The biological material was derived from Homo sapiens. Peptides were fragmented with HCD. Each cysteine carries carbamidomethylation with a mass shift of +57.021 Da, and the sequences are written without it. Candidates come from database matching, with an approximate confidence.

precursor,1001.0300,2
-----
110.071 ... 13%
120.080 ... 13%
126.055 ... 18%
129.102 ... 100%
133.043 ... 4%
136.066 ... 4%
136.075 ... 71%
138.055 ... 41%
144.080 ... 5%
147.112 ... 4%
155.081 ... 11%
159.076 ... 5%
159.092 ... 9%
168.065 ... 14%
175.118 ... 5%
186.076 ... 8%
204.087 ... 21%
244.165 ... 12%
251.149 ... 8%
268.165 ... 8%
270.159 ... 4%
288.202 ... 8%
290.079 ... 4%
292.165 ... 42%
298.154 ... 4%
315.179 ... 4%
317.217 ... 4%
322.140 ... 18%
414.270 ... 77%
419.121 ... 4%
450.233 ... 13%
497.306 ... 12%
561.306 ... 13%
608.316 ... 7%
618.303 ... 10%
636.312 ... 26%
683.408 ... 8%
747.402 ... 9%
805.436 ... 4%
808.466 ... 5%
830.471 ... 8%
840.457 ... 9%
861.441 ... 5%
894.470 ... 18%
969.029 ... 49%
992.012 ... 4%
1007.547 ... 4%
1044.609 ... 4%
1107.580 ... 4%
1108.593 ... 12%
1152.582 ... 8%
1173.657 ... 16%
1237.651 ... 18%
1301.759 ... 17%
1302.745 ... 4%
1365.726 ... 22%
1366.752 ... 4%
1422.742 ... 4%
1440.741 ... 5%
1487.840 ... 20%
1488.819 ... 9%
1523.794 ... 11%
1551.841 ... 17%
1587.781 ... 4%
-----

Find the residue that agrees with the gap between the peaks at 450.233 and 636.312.
Taking the difference yields 186.079, in agreement with tryptophan (W), residue mass 186.079.

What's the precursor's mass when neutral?
Using (m/z − 1.00728) × 2, the mass is 2000.045 Da.

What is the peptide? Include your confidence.
SAYKWKETLFSVM[Oxidation]PGLK (confidence 0.99)

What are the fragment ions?
* 120.080 = F immonium
* 129.102 = y1-H2O+
* 136.075 = Y immonium
* 147.112 = y1+
* 155.081 = int. PG
* 159.076 = b2+
* 159.092 = W immonium
* 268.165 = int. PGL
* 292.165 = int. YK
* 315.179 = int. KW
* 317.217 = y3+
* 322.140 = b3+
* 414.270 = y4+
* 450.233 = b4+
* 497.306 = y5-CH4SO+
* 561.306 = y5+
* 608.316 = a5+
* 618.303 = b5-H2O+
* 636.312 = b5+
* 683.408 = y7-CH4SO+
* 747.402 = y7+
* 808.466 = y14-CH4SO++
* 830.471 = y8-CH4SO+
* 840.457 = y14++
* 894.470 = y8+
* 969.029 = precursor-CH4SO++
* 992.012 = precursor-H2O++
* 1007.547 = y9+
* 1044.609 = y10-CH4SO+
* 1107.580 = b9+
* 1108.593 = y10+
* 1237.651 = y11+
* 1365.726 = y12+
* 1422.742 = b12-H2O+
* 1440.741 = b12+
* 1523.794 = b13-CH4SO+
* 1551.841 = y13+
* 1587.781 = b13+